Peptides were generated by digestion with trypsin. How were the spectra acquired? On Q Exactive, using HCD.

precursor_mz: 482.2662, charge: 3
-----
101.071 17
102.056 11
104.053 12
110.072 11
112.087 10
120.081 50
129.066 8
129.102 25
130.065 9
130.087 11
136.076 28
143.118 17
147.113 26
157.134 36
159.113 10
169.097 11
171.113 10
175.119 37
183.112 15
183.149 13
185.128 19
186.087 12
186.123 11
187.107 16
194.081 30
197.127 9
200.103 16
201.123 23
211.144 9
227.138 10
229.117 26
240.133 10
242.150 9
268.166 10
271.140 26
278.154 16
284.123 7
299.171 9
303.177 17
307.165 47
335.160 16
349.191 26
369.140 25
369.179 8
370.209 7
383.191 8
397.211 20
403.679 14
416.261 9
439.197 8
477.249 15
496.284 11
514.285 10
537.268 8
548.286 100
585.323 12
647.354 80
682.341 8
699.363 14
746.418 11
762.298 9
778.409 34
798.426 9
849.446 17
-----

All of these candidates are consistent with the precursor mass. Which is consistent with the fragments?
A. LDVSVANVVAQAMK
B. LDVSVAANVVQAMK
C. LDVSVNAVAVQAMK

LDVSVANVVAQAMK, choice A.

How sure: 99%
Annotation: immonium Q at 101.071 | immonium M at 104.053 | y1-H2O at 129.102 | y1-NH3 at 130.087 | y1 at 147.113 | a2 at 201.123 | b2 at 229.117 | internal AQA at 271.140 | y2 at 278.154 | internal VAQ at 299.171 | y3 at 349.191 | internal VAQA at 370.209 | b4-H2O at 397.211 | y4 at 477.249 | b5-H2O at 496.284 | b5 at 514.285 | y5 at 548.286 | b6 at 585.323 | y6 at 647.354 | b7-NH3 at 682.341 | b7 at 699.363 | y7 at 746.418 | b8 at 798.426